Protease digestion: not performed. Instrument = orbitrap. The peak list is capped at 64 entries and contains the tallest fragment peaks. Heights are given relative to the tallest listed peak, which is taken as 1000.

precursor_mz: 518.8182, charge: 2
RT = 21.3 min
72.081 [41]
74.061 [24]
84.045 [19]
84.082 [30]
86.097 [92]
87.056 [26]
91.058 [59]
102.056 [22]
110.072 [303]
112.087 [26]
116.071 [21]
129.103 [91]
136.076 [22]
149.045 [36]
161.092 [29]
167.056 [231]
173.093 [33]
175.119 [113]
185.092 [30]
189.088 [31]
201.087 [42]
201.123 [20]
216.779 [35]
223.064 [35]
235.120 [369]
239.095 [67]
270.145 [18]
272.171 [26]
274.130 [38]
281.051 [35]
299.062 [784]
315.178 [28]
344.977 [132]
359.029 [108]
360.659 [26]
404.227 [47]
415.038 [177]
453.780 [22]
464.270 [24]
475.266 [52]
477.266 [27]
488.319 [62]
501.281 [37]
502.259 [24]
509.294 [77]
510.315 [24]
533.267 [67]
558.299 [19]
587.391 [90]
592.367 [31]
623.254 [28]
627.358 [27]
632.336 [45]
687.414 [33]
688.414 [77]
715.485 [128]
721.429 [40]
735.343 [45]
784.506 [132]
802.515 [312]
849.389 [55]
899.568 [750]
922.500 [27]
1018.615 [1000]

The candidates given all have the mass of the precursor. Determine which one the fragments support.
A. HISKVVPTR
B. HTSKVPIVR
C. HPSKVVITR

The answer is C. Totals of matched b and y ions: 2 for A, 2 for B and 7 for C.

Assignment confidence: very strong
Ion assignments: y8 (899.568), b2 (235.120), y7 (802.515), immonium H (110.072), y7-18 (784.506), y6 (715.485), y1 (175.119), immonium L/I (86.097), y5 (587.391), y4 (488.319), immonium V (72.081), immonium K-17 (84.082), immonium R-17 (112.087), immonium T (74.061)
Probably co-isolated: STNCVEGTAR, 2+, precursor 519.24. Ions: b2 (189.088), y4 (404.227), y5 (533.267), y6 (632.336), y7 (735.343), y8 (849.389)